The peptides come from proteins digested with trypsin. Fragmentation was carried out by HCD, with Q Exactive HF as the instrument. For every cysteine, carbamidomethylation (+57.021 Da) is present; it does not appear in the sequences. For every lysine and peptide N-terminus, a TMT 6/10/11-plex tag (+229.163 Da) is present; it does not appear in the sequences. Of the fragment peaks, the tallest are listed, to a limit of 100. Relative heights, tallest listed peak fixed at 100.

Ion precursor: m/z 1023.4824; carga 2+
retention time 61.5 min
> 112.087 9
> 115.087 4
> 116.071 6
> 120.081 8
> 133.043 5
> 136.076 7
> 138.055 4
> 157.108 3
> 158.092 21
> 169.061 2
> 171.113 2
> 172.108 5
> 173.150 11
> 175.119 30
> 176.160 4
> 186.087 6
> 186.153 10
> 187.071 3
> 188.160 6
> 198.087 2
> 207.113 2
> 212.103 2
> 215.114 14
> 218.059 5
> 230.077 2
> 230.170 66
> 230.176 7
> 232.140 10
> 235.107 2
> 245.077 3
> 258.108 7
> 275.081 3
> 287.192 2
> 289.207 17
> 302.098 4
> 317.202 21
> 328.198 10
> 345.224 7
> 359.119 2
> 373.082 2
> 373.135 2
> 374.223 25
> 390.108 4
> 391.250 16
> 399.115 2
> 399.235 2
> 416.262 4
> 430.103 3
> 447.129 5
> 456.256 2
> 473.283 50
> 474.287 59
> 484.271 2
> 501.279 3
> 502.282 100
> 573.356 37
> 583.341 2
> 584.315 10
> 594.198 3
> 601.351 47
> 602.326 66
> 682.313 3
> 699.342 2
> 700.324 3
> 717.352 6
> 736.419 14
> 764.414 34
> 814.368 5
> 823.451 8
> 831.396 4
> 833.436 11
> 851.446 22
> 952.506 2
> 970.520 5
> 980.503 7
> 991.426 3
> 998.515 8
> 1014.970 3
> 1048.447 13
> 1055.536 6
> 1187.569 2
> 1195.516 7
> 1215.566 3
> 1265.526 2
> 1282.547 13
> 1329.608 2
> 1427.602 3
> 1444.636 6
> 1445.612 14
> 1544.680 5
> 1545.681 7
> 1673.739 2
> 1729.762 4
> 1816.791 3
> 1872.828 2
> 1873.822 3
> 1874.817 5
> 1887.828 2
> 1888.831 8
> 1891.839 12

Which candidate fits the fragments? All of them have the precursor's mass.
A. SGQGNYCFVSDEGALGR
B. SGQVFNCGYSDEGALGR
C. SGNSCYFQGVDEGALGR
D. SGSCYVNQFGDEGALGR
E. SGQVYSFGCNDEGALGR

Candidate E, SGQVYSFGCNDEGALGR. Ion types: b and y; matched: 14 for A, 16 for B, 12 for C, 12 for D and 26 for E.

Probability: 0.99
Peak assignments: 112.09 = imm R-NH3, 120.08 = imm F, 133.04 = imm C(cam), 136.08 = imm Y, 157.11 = y1-H2O, 158.09 = y1-NH3, 169.06 = int(EG-H2O), 171.11 = int(LG), 175.12 = y1, 186.09 = int(GQ), 187.07 = int(EG), 207.11 = int(SF-CO), 215.11 = y2-NH3, 218.06 = int(GC), 230.08 = int(ND), 230.17 = whole tag, 232.14 = y2, 235.11 = int(SF), 245.08 = int(DE), 258.11 = int(EGA), 275.08 = int(CN), 289.21 = a1, 302.10 = int(DEG), 317.20 = b1, 328.20 = y3-NH3, 345.22 = y3, 359.12 = int(NDE), 373.14 = int(DEGA), 374.22 = b2, 390.11 = int(CND), 399.24 = y4-NH3, 416.26 = y4, 447.13 = int(GCND), 456.26 = y5-NH3, 473.28 = y5, 474.29 = a3, 484.27 = b3-H2O, 502.28 = b3, 573.36 = a4, 583.34 = b4-H2O, 601.35 = b4, 602.33 = y6, 699.34 = y7-H2O, 700.32 = y7-NH3, 717.35 = y7, 736.42 = a5, 764.41 = b5, 814.37 = y8-NH3, 823.45 = a6, 831.40 = y8, 833.44 = b6-H2O, 851.45 = b6, 970.52 = a7, 980.50 = b7-H2O, 991.43 = y9, 998.52 = b7, 1014.97 = precursor-NH3²⁺, 1048.45 = y10, 1055.54 = b8, 1187.57 = a9, 1195.52 = y11, 1215.57 = b9, 1265.53 = y12-NH3, 1282.55 = y12, 1329.61 = b10, 1427.60 = b11-NH3, 1444.64 = b11, 1445.61 = y13, 1544.68 = y14, 1545.68 = y14 13C, 1729.76 = y16